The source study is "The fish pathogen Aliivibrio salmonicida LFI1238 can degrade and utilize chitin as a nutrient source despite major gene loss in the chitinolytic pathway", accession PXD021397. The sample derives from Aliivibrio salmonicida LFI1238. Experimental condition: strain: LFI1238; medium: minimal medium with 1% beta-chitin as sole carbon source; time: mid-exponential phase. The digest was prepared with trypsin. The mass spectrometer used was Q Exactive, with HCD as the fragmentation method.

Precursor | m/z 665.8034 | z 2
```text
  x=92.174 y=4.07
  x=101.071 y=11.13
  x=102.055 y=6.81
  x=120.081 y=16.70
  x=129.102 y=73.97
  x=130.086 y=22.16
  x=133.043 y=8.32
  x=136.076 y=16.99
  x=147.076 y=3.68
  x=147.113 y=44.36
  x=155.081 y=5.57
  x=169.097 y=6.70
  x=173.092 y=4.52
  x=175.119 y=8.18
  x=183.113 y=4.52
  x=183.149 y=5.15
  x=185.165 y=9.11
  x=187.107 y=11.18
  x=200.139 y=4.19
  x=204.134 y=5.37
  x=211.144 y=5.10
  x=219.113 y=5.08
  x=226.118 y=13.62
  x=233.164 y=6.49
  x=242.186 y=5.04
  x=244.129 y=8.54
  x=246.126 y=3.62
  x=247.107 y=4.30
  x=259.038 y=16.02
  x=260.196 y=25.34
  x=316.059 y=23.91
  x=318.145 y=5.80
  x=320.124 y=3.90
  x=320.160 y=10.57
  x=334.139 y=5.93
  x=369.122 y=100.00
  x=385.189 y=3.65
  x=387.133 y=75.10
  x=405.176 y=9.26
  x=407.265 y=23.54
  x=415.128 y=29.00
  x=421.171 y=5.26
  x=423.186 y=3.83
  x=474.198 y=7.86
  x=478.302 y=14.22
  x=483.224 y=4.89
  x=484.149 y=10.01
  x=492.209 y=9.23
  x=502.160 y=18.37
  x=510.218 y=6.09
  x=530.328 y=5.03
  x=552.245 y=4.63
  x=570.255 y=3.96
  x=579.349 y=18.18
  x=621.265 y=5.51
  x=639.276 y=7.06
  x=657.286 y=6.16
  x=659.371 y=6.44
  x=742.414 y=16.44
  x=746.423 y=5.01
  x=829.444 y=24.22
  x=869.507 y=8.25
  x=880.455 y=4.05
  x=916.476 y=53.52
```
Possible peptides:
- C[+39.9949]DGVSSYTAFIK	medium
Ion assignments: 120.081 -> immonium F; 129.102 -> y1-H2O; 130.086 -> y1-NH3; 136.076 -> immonium Y; 147.113 -> y1; 155.081 -> internal TA-H2O; 169.097 -> internal VS-H2O; 173.092 -> internal TA; 187.107 -> internal VS; 219.113 -> internal AF; 226.118 -> internal GVS-H2O; 242.186 -> y2-H2O; 244.129 -> internal GVS; 259.038 -> b2; 260.196 -> y2; 316.059 -> b3; 320.160 -> internal TAF; 387.133 -> a4; 407.265 -> y3; 415.128 -> b4; 423.186 -> internal SYTA; 478.302 -> y4; 483.224 -> internal YTAF; 484.149 -> b5-H2O; 502.160 -> b5; 579.349 -> y5; 657.286 -> precursor-NH3^2; 742.414 -> y6; 829.444 -> y7; 916.476 -> y8